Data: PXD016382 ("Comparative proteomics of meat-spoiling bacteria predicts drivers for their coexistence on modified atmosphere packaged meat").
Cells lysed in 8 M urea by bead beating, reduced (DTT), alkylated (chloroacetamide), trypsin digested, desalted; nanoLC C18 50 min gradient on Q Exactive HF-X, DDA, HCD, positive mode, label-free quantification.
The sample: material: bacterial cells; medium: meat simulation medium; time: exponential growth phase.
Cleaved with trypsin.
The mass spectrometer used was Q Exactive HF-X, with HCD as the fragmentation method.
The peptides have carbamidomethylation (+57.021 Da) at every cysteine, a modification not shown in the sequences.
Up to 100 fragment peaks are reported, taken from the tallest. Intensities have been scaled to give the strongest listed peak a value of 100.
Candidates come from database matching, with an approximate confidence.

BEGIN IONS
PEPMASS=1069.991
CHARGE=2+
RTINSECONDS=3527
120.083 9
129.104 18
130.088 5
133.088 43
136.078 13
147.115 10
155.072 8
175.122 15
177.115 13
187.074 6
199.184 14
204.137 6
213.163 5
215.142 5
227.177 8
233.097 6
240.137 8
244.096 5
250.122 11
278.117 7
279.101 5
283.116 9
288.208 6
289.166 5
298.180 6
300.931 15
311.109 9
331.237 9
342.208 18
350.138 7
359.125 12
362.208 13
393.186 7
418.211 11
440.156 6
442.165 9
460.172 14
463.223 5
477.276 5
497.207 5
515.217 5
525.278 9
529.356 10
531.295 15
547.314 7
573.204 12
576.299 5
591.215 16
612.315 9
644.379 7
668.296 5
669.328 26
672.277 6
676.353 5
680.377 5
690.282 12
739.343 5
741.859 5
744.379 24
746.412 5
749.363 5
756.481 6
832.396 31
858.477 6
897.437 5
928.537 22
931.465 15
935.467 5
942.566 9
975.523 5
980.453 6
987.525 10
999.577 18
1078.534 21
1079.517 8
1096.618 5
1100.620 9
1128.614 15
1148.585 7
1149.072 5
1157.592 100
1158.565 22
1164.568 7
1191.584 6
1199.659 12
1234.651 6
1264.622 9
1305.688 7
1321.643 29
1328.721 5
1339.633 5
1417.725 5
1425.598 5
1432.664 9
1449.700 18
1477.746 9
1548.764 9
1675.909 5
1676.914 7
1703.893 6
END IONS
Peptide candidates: {"DAGDTMVQGWFVYGSYGTGK": "99%"}
Modified residues: none
Calculated mass: 2137.9415 Da
Intensity explained: 32%
Backbone bonds with an ion: 16 of 19
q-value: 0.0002
Observed mass: 2137.967 Da
Order taken from the database: D1-A2, G14-S15, G17-T18
Fragment assignments:
- 832.396: y8
- 1321.643: y12
- 669.328: y7
- 1078.534: y10
- 129.104: y1-H2O
- 1449.700: y13
- 591.215: b6
- 931.465: y9
- 460.172: b5
- 362.208: y4
- 136.078: Imm-Y
- 359.125: b4
- 573.204: b6-H2O
- 690.282: b7
- 147.115: y1
- 1432.664: y13-NH3
- 525.278: y5
- 120.083: Imm-F
- 1548.764: y14
- 442.165: b5-H2O
- 1264.622: y11
- 672.277: b7-H2O
- 187.074: b2
- 204.137: y2
- 244.096: b3
- 130.088: y1-NH3